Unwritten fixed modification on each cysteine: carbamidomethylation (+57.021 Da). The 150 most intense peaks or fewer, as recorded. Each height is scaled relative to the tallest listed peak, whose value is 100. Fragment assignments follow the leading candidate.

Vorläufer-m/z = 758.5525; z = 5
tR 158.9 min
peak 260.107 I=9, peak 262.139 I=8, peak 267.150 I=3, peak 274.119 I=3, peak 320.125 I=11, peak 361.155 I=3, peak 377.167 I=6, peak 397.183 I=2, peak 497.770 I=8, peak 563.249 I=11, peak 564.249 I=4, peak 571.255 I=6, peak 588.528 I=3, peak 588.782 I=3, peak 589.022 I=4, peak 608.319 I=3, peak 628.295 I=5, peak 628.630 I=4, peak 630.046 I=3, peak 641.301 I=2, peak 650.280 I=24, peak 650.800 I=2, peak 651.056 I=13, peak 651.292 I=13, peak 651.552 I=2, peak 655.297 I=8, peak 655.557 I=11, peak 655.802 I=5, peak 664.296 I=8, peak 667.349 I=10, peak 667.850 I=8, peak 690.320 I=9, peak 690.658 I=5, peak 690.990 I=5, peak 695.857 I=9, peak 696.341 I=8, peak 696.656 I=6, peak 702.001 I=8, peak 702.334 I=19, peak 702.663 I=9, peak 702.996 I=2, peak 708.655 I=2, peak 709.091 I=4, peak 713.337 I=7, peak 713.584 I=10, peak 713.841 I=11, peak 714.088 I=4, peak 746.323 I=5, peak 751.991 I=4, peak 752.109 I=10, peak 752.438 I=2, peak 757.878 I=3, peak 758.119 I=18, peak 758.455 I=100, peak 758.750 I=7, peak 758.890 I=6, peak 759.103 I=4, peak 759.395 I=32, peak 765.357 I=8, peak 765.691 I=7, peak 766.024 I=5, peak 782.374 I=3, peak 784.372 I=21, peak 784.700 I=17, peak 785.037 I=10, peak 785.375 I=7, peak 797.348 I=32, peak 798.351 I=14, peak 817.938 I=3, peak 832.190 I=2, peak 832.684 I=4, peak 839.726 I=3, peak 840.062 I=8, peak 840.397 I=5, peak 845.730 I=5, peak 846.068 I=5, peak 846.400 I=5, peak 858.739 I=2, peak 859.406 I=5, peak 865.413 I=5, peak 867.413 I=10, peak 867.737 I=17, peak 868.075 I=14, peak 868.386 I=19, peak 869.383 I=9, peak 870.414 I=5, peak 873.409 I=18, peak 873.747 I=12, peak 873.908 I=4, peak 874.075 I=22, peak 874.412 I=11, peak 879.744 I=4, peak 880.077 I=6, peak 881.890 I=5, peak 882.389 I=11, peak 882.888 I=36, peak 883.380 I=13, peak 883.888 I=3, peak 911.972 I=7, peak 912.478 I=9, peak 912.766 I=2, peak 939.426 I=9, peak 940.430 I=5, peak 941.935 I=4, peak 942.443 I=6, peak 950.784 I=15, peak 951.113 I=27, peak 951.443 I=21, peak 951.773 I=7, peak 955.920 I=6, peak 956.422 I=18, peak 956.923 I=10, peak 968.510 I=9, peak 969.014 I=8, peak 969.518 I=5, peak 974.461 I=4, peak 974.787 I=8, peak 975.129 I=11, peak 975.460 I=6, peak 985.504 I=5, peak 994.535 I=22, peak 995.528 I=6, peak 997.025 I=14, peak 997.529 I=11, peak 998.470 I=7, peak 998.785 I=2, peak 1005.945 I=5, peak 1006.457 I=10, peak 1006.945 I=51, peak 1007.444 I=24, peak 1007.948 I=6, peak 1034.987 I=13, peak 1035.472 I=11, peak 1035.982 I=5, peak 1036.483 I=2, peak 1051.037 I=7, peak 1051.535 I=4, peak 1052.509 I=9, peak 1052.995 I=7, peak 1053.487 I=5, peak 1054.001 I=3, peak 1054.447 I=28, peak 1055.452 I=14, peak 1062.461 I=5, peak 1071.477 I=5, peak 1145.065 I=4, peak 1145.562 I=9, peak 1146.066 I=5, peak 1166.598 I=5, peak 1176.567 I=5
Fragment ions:
y2: 262.139
y3: 377.167
y4: 563.249
y5: 650.280
y6: 797.348
y7: 868.386
y8: 939.426
y9: 1054.447
b10(2+): 571.255
b11(2+): 664.296
b15(2+): 873.409
b16(2+): 941.935
b16(3+): 628.295
b17(2+): 1034.987
b17(3+): 690.320
b19(3+): 765.357
b20(3+): 784.372
b22(3+): 845.730
b25(3+): 950.784
b26(3+): 974.461
b7-H2O: 713.337
b11-H2O(2+): 655.297
y4 13C: 564.249
b16(3+) 13C: 628.630
b11-H2O(2+) 13C: 655.802
b17(3+) 13C: 690.658
b17(3+) 13C2: 690.990
b19(3+) 13C: 765.691
b19(3+) 13C2: 766.024
b20(3+) 13C: 784.700
b20(3+) 13C2: 785.037
b20(3+) 13C3: 785.375
y6 13C: 798.351
b22(3+) 13C: 846.068
b22(3+) 13C2: 846.400
y7 13C: 869.383
b15(2+) 13C: 873.908
y8 13C: 940.430
b16(2+) 13C: 942.443
b25(3+) 13C: 951.113
b25(3+) 13C2: 951.443
b25(3+) 13C3: 951.773
y9 13C: 1055.452
Matches:
1. LDSSRDGWHSWPIAHHWPQGPSTVDAAFSWDDK (prob. 99%)
Modifications: none; Elemental formula: C172H234N48O51; Calculated mass: 3787.7193 Da; Precursor mass error: +1.8 ppm; Intensity explained: 32%; Bond coverage: 16 of 32; From protein: Hemopexin (Hpx, Q91X72); Protein positions: 283-315; Measured neutral mass: 3787.726 Da; Order taken from the database: L1-S10, P12-H15, P18-Q19, P21-S22, T23-V24, D32-K33

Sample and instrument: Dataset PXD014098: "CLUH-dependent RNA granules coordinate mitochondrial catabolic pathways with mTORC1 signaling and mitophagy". Source species: Mus musculus. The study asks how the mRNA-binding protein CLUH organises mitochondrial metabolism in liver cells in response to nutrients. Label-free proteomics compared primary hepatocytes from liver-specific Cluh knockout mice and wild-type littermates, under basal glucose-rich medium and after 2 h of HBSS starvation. Recorded for this sample: material: primary hepatocytes; genotype: liver-specific Cluh knockout. Peptides were generated by digestion with trypsin. The measurements used Q Exactive as the mass spectrometer and HCD for fragmentation.